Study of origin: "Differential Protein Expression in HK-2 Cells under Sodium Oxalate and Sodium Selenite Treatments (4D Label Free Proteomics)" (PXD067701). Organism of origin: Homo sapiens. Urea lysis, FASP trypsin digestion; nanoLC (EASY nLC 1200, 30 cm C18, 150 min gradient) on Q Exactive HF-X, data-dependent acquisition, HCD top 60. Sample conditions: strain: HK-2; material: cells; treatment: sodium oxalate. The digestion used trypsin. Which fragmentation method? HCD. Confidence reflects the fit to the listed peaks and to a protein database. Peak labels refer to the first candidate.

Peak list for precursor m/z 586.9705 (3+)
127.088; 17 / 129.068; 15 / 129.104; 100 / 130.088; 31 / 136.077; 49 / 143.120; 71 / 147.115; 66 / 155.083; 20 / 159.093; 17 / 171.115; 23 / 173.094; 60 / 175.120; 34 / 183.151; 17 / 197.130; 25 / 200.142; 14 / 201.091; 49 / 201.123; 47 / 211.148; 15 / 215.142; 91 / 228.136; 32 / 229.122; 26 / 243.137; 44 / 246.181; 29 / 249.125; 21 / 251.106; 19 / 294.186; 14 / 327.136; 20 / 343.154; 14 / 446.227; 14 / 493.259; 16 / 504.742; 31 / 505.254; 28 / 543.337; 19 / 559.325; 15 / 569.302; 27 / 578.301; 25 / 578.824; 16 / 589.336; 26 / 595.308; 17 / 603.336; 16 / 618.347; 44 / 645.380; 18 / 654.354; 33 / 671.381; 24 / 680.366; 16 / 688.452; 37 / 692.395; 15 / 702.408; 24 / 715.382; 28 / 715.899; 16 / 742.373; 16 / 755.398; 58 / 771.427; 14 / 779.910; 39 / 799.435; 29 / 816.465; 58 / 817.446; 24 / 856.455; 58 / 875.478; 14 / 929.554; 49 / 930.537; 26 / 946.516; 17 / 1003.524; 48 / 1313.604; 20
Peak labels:
- 129.10: y1-H2O
- 130.09: y1-NH3
- 147.12: y1
- 173.09: a2
- 201.09: b2
- 246.18: y2
- 603.34: y5
- 715.38: y12(2+)
- 779.91: y13(2+)
Interpretation: AEEAEELRLDLEDVK
Conf.: 0.90
Next best: nothing close
Chemical formula: C74H123N19O30 | Monoisotopic mass: 1757.8683 Da | Error: +12.1 ppm | Share of listed intensity explained: 21% | Backbone bonds with an ion: 5 of 14 | Source protein: TATA element modulatory factor (TMF1, P82094) | Location: 1063-1077 | Taxon: Homo sapiens | Neutral mass: 1757.890 Da | Order not shown by the fragments: A1-E2, A4-D10, L11-D13